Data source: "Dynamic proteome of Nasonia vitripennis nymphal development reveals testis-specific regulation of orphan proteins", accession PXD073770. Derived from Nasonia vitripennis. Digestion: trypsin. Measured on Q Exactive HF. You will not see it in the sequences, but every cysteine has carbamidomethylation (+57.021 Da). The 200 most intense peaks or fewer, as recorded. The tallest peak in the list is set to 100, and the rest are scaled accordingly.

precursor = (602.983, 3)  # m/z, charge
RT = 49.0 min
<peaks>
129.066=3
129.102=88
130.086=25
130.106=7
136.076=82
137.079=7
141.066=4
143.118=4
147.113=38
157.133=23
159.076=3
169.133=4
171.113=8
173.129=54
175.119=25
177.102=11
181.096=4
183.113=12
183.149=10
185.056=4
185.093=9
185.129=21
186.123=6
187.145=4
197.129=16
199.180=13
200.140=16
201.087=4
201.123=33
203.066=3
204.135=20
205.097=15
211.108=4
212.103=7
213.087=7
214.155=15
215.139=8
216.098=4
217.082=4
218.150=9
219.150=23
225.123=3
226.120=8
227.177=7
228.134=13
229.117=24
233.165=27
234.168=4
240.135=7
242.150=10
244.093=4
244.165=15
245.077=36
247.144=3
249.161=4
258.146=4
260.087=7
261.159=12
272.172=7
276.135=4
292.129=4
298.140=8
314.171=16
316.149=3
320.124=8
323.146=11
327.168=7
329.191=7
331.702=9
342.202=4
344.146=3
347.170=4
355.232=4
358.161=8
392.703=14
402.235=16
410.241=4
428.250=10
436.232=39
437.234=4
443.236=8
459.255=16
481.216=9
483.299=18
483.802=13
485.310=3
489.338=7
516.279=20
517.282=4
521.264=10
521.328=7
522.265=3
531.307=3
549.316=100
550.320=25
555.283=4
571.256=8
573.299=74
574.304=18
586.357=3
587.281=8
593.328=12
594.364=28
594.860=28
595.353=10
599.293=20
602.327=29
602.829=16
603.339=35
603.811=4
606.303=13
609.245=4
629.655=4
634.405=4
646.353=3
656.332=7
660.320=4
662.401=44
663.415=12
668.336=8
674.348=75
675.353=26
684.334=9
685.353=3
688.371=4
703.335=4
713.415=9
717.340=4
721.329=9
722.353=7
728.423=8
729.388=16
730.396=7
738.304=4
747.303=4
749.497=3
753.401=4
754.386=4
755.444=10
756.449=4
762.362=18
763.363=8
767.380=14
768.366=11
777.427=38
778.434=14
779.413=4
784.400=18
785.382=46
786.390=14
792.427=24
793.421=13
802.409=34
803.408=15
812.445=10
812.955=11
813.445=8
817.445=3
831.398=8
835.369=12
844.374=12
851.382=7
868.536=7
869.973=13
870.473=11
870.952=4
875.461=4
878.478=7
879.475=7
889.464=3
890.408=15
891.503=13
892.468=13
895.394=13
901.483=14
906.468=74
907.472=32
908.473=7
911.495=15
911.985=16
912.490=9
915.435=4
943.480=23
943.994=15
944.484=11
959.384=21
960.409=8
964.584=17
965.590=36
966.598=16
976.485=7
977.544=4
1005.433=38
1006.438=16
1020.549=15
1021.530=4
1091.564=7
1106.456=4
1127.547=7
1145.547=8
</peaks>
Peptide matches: {"HGGALLIDEVQTGGGPTGK": "99%"}
Modifications: none
Elemental formula: C77H127N23O27
Calculated mass: 1805.9272 Da
Explained intensity: 38%
Bond coverage: 14 of 18
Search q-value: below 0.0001
Taxon: Nasonia vitripennis
Precursor neutral mass: 1805.927 Da
Labelled peaks:
147.113 y1
204.135 y2
402.235 y4
459.255 y5
516.279 y6
573.299 y7
674.348 y8
802.409 y9
901.483 y10
1145.547 y12
323.146 b4
436.232 b5
549.316 b6
662.401 b7
331.702 b7^2
777.427 b8
906.468 b9
129.102 y1-H2O
130.086 y1-NH3
186.123 y2-H2O
656.332 y8-H2O
784.400 y9-H2O
785.382 y9-NH3
392.703 y9-H2O^2
531.307 b6-H2O
634.405 a7
878.478 a9
212.103 int(GGP)
216.098 int(TGG)
242.150 int(GAL)
342.202 int(LID)
344.146 int(DEV)
355.232 int(GALL)
358.161 int(IDE)
130.106 y1-H2O 13C
437.234 b5 13C
517.282 y6 13C
550.320 b6 13C
574.304 y7 13C
675.353 y8 13C
778.434 b8 13C
786.390 y9-NH3 13C
803.408 y9 13C
879.475 a9 13C
907.472 b9 13C
908.473 b9 13C2